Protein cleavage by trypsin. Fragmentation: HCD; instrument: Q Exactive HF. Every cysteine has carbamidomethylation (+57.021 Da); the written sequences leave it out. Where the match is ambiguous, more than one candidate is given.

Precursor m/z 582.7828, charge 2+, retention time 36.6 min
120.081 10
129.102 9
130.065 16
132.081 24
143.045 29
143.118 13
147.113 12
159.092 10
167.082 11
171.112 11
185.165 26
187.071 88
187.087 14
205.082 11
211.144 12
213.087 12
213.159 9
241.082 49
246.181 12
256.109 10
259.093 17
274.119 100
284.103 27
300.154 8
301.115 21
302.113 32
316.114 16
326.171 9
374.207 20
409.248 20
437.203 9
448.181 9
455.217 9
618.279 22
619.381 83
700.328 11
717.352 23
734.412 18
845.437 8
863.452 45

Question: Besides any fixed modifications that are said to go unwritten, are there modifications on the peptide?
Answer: No reportable modification.

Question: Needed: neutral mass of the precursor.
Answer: A neutral mass of 1163.551 Da follows from (m/z − 1.00728) × 2.

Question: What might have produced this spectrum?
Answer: {"DWEDPLYVK": "99%"}

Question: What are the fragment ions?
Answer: 129.102 is y1-H2O | 147.113 is y1 | 159.092 is Imm-W | 211.144 is int(PL) | 213.087 is int(DP) | 246.181 is y2 | 274.119 is a2 | 284.103 is b2-H2O | 302.113 is b2 | 326.171 is int(DPL) | 374.207 is int(PLY) | 409.248 is y3 | 455.217 is int(EDPL) | 619.381 is y5 | 734.412 is y6 | 845.437 is y7-H2O | 863.452 is y7